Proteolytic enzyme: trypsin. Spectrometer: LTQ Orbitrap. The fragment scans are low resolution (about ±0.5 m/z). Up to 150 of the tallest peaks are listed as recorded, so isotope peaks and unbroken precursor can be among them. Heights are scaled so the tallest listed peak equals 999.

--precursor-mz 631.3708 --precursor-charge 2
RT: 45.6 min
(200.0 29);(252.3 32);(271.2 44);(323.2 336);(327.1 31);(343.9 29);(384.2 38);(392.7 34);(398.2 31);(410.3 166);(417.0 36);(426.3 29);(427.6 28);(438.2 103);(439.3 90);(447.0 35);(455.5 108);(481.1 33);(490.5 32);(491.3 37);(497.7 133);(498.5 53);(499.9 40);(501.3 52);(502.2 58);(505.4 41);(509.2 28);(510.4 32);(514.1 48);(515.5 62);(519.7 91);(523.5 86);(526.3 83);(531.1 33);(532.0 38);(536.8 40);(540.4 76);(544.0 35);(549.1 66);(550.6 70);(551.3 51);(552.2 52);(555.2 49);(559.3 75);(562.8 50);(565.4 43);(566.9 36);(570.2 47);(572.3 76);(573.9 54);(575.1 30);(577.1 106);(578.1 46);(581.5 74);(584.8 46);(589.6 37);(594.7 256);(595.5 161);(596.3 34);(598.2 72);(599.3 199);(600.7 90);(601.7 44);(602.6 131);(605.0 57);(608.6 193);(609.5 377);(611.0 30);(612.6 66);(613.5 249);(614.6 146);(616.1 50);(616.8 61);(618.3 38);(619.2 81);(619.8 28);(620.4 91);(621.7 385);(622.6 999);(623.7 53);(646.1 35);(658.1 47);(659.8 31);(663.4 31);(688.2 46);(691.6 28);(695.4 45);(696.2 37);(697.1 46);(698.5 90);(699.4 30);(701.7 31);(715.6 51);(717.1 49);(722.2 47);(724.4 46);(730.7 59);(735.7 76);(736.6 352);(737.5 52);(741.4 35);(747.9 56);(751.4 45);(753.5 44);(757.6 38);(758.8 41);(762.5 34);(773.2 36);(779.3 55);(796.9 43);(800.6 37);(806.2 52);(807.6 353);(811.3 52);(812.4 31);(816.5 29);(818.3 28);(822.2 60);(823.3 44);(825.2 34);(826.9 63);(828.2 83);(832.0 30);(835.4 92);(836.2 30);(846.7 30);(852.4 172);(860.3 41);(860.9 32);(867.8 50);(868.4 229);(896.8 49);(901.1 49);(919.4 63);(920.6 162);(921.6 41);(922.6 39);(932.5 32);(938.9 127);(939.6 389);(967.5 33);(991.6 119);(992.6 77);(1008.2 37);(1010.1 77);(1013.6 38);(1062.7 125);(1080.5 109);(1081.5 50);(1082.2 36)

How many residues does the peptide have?
Length: 13 residues.

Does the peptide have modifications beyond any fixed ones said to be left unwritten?
Yes, namely a heavy SILAC label on R13.

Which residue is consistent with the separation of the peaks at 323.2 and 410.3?
They sit 87.1 apart, and that matches serine (S) (residue mass 87.0).

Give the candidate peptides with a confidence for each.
{"AQAALAVNISAAR(+6)": "very strong, 99%"}

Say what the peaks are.
- 622.6: parent-H2O++
- 939.6: b10
- 807.6: y8
- 736.6: y7
- 323.2: y3
- 852.4: b9
- 410.3: y4
- 920.6: y9
- 1062.7: y11
- 991.6: y10
- 455.5: b5
- 438.2: b5-NH3
- 835.4: b9-NH3
- 620.4: y6-NH3
- 523.5: y5
- 526.3: b6
- 737.5: y7 13C
- 271.2: b3
- 252.3: y2
- 200.0: b2

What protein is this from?
T-complex protein 1 subunit zeta (Cct6a, P80317), residues 16 to 28.

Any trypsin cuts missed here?
Zero.